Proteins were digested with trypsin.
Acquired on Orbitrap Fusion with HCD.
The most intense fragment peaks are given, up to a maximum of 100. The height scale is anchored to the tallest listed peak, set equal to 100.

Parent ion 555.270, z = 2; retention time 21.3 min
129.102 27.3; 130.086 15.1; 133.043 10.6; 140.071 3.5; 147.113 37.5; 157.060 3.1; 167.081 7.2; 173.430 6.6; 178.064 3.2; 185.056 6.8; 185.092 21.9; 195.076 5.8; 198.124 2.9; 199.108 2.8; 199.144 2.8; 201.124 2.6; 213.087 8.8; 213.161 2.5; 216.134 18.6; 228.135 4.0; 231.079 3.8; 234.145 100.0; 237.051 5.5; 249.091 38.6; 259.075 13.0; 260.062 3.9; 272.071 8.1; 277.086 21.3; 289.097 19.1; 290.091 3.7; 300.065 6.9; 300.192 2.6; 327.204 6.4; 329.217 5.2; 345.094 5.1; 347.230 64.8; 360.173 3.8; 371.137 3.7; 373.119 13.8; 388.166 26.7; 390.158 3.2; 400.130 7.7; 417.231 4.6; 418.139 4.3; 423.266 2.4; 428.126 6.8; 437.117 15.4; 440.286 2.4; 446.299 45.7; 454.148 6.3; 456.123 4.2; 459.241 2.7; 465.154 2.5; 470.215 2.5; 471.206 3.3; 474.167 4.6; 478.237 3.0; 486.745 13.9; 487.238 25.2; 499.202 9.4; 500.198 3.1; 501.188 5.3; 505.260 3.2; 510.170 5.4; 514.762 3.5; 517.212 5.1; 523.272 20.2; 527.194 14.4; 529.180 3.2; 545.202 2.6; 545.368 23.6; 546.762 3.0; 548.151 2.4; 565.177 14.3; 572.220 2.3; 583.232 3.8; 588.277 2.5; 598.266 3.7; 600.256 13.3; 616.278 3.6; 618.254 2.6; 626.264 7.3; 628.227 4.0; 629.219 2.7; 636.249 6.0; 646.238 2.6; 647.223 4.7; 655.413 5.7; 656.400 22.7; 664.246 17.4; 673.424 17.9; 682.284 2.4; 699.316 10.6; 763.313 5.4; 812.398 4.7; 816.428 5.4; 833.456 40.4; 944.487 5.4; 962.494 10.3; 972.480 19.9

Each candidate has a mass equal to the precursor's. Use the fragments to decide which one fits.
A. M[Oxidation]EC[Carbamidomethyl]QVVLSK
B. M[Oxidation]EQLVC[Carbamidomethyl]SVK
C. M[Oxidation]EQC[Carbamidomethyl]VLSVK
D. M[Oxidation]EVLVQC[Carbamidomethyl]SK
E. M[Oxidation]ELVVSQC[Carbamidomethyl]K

Answer: A

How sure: 99%
Fragment matches: y1 +K = 147.113, y2 +S = 234.145, y3 +L = 347.230, y4 +V = 446.299, y5 +V = 545.368, y6 +Q = 673.424, y7 +C[Carbamidomethyl] = 833.456, y7++ = 417.231, y8 +E = 962.494, b2 +M[Oxidation]E = 277.086, b3 +C[Carbamidomethyl] = 437.117, b4 +Q = 565.177, b5 +V = 664.246, b6 +V = 763.313, y1-H2O = 129.102, y1-NH3 = 130.086, y2-H2O = 216.134, y3-H2O = 329.217, y6-H2O = 655.413, y6-NH3 = 656.400, y7-NH3 = 816.428, y8-H2O = 944.487, b2-CH4SO = 213.087, b2-H2O = 259.075, b3-CH4SO = 373.119, b4-NH3 = 548.151, b5-H2O = 646.238, b5-NH3 = 647.223, b6-CH4SO = 699.316, b7-CH4SO = 812.398, a2 = 249.091, a5 = 636.249, prec-CH4SO++ = 523.272, prec-NH3++ = 546.762, int VV = 199.144, int LS = 201.124, int VL = 213.161, int QV = 228.135, int C[Carbamidomethyl]Q = 289.097, int VLS = 300.192, int QVV = 327.204, int C[Carbamidomethyl]QV = 388.166, int EC[Carbamidomethyl]Q-H2O = 400.130, int EC[Carbamidomethyl]Q = 418.139, int QVVL = 440.286, int C[Carbamidomethyl]QVV = 487.238, int EC[Carbamidomethyl]QV = 517.212, Imm-C(cam) = 133.043